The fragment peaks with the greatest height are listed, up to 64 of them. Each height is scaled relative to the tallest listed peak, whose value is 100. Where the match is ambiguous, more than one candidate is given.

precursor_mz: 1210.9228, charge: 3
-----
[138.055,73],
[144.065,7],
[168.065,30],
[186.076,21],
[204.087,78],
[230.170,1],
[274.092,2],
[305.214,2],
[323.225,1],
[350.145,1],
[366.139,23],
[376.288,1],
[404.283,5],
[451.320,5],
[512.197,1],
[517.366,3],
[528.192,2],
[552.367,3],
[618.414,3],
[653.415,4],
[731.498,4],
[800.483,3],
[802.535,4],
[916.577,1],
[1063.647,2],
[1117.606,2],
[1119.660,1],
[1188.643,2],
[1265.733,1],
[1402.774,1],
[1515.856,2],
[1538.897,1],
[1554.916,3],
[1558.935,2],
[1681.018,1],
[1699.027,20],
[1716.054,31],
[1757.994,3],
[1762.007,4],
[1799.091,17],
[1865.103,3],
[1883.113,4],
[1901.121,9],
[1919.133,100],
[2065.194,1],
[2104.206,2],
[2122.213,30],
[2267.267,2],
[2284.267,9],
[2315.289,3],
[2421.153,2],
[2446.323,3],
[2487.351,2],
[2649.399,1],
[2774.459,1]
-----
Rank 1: [TMTpro]-VLTLANFTTK[TMTpro] plus an N-glycan near 1915 Da; its composition is open 90%
Precursor neutral mass: 3629.747 Da
Annotated peaks: HexNAc fragment oxonium at 138.055; HexNAc fragment oxonium at 144.065; HexNAc-2H2O oxonium at 168.065; HexNAc-H2O oxonium at 186.076; HexNAc oxonium at 204.087; tag ion at 305.214; HexHexNAc oxonium at 366.139; a1 at 376.288; b1 at 404.283; y1 at 451.320; HexHexNAcFuc oxonium at 512.197; b2 at 517.366; Hex2HexNAc oxonium at 528.192; y2 at 552.367; b3 at 618.414; y3 at 653.415; b4 at 731.498; y4 at 800.483; b5 at 802.535; b6 at 916.577; b7 at 1063.647; b9 at 1265.733; Y0 at 1716.054; Y1 at 1919.133; Y1+Fuc at 2065.194; Y2 at 2122.213; Y3 at 2284.267; Y4 at 2446.323

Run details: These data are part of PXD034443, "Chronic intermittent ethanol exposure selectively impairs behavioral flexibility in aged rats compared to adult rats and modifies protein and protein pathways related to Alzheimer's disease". The material is from Rattus norvegicus. Sample details: material: hippocampus; time: aged (70 weeks old at start); tmt mix: ethanol gavage and water gavage rats; fraction: 19. Enzyme used for proteolysis: trypsin. These spectra were measured on Q Exactive HF.